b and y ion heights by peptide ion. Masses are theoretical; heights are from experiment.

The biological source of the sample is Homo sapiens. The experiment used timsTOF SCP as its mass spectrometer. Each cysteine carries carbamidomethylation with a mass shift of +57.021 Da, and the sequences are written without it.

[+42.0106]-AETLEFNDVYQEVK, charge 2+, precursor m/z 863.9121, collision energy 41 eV
243.098 43 b2+
246.181 12 y2+
344.145 100 b3+
375.224 25 y3+
457.229 88 b4+
503.282 47 y4+
586.272 48 b5+
666.346 48 y5+
733.340 29 b6+
765.414 23 y6+
847.383 28 b7+
880.441 10 y7+
962.410 24 b8+
994.484 34 y8+
1061.479 21 b9+
1141.552 53 y9+
1270.595 28 y10+
1383.679 7 y11+

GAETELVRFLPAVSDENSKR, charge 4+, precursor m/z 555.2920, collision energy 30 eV
317.169 84 y5++
359.156 44 b4+
374.683 14 y6++
418.199 99 y7++
428.730 8 b8++
467.733 36 y8++
504.289 79 y4+
551.778 100 y10++
608.320 67 y11++
633.331 59 y5+
681.854 6 y12++
748.358 92 y6+
835.390 43 y7+
856.452 29 b8+
865.981 83 y15++
934.459 38 y8+
1005.496 29 y9+
1102.549 58 y10+

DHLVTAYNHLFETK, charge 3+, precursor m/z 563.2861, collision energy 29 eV
253.093 100 b2+
366.177 35 b3+
377.203 41 y3+
387.711 50 y6++
465.246 29 b4+
524.271 35 y4+
526.251 35 b9++
526.264 18 y8++
561.783 66 y9++
566.293 31 b5+
582.793 32 b10++
612.306 66 y10++
637.330 22 b6+
637.356 35 y5+
661.841 62 y11++
718.383 60 y12++
720.849 34 b12++
774.414 48 y6+
800.394 56 b7+
888.457 27 y7+
914.437 37 b8+
1051.521 24 y8+

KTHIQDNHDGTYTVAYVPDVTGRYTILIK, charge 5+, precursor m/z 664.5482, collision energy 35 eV
532.827 100 y9++
582.361 47 y10++
639.874 78 y11++
688.401 72 y12++
723.378 50 b6+
756.347 69 b13++
805.882 52 b14++
819.467 57 y14++
841.400 56 b15++
854.985 59 y15++